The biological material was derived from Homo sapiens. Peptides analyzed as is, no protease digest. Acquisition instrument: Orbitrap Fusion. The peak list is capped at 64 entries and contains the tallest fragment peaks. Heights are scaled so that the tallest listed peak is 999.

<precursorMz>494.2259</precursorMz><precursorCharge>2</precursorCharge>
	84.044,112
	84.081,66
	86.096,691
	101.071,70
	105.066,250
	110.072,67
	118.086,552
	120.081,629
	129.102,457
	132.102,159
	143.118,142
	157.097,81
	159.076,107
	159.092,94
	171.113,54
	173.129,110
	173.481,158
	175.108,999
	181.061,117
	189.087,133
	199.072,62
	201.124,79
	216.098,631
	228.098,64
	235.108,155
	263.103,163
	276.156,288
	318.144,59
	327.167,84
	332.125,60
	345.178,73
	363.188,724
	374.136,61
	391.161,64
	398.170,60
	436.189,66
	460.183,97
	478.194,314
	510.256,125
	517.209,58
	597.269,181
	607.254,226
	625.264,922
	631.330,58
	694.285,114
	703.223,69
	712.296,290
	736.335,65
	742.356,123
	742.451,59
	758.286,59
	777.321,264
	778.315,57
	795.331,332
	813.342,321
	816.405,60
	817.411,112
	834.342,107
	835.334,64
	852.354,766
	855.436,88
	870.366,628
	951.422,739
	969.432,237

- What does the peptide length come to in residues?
  It contains 9 residues.

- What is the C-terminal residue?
  Valine, written V.

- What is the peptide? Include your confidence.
  SQFDFSTGV
Conf.: 0.99
Alternatives: nothing close

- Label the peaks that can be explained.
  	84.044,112 [imm(Q-NH3)]
	84.081,66 [?]
	86.096,691 [?]
	101.071,70 [imm(Q)]
	105.066,250 [?]
	110.072,67 [?]
	118.086,552 [y1]
	120.081,629 [imm(F)]
	129.102,457 [?]
	132.102,159 [?]
	143.118,142 [?]
	157.097,81 [y2-H2O]
	159.076,107 [int(TG)]
	159.092,94 [?]
	171.113,54 [?]
	173.129,110 [?]
	173.481,158 [?]
	175.108,999 [y2]
	181.061,117 [?]
	189.087,133 [int(ST)]
	199.072,62 [b2-NH3]
	201.124,79 [?]
	216.098,631 [b2]
	228.098,64 [?]
	235.108,155 [int(FS)]
	263.103,163 [int(FD)]
	276.156,288 [y3]
	318.144,59 [?]
	327.167,84 [?]
	332.125,60 [?]
	345.178,73 [y4-H2O]
	363.188,724 [y4]
	374.136,61 [?]
	391.161,64 [int(QFD)]
	398.170,60 [?]
	436.189,66 [?]
	460.183,97 [b4-H2O]
	478.194,314 [b4]
	510.256,125 [y5]
	517.209,58 [?]
	597.269,181 [a5]
	607.254,226 [b5-H2O]
	625.264,922 [b5]
	631.330,58 [?]
	694.285,114 [b6-H2O]
	703.223,69 [?]
	712.296,290 [b6]
	736.335,65 [?]
	742.356,123 [?]
	742.451,59 [?]
	758.286,59 [?]
	777.321,264 [?]
	778.315,57 [?]
	795.331,332 [b7-H2O]
	813.342,321 [b7]
	816.405,60 [?]
	817.411,112 [?]
	834.342,107 [?]
	835.334,64 [?]
	852.354,766 [b8-H2O]
	855.436,88 [?]
	870.366,628 [b8]
	951.422,739 [?]
	969.432,237 [?]

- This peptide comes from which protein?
  DNA-dependent protein kinase catalytic subunit (PRKDC, P78527), residues 2041 to 2049.

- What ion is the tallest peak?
  m/z 175.108 is assigned as y2, that is, the last 2 residues (GV), charge 1+.

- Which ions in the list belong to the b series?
  b2, b4, b5, b6, b7 and b8.